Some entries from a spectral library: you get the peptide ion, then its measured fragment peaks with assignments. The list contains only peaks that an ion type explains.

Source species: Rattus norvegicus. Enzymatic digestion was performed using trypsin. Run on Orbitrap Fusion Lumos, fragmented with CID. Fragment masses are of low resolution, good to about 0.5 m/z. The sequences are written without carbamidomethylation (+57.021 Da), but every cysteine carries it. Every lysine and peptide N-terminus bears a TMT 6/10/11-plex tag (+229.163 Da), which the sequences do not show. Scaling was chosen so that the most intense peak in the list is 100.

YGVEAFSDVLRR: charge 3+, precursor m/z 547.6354
175.06 11 y1
272.26 42 y4++
329.70 16 y5++
427.28 12 y3-NH3
450.24 18 b2
482.38 82 y8++
541.63 65 prec-H2O+++
625.08 14 y11++
641.31 21 y5-NH3
678.27 75 b4
734.03 100 b11++
749.17 19 b5
1098.43 42 b8
Posterior probability: 99%